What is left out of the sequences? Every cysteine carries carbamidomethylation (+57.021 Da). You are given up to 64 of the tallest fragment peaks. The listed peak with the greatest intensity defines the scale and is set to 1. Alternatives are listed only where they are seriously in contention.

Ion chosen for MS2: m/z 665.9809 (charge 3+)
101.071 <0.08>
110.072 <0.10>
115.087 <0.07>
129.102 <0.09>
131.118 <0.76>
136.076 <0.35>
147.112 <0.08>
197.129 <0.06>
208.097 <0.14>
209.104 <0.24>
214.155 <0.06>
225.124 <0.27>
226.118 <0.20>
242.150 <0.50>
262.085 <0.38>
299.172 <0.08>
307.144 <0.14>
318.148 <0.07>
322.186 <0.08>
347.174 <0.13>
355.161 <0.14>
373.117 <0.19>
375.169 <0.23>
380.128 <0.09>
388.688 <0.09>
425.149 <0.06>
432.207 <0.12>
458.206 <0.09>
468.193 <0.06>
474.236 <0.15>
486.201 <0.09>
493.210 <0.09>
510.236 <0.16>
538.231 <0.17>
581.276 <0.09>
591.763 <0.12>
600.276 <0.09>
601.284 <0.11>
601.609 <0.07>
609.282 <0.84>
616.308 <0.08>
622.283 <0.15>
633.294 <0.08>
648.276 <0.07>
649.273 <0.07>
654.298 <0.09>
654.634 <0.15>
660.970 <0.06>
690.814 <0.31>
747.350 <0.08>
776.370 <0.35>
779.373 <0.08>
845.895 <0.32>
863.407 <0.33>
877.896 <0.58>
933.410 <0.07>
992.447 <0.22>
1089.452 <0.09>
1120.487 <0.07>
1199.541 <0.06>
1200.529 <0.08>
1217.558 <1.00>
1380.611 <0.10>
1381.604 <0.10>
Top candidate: LQGGM[Oxidation]LYPQESPSRECK
Match probability: 99%
Modifications: oxidation on M5 | Chemical formula: C83H134N24O29S2 | Calculated mass: 1994.9190 Da | Cleavages seen: 10 of 16
Fragment annotation: 101.07 is immonium Q, 129.10 is y1-H2O, 136.08 is immonium Y, 147.11 is y1, 214.16 is a2, 225.12 is b2-NH3, 226.12 is internal PQ, 242.15 is b2, 262.09 is internal GGM[Oxidation], 299.17 is b3, 307.14 is y2, 318.15 is internal GM[Oxidation]L, 355.16 is internal PQE, 375.17 is internal GGM[Oxidation]L, 388.69 is y6(2+), 432.21 is y7(2+), 486.20 is b5-NH3, 600.28 is y10-H2O(2+), 609.28 is y10(2+), 616.31 is b6, 690.81 is y11(2+), 747.35 is y12(2+), 776.37 is y6, 779.37 is b7, 845.90 is y15-CH4SO(2+), 863.41 is y7, 877.90 is y15(2+), 933.41 is y16-NH3(2+), 992.45 is y8, 1199.54 is y10-H2O, 1200.53 is y10-NH3, 1217.56 is y10, 1380.61 is y11, 1381.60 is y11 13C

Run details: Organism of origin: Homo sapiens. The sample: method: Q Exactive, LC-MS/MS. Fragmentation | HCD.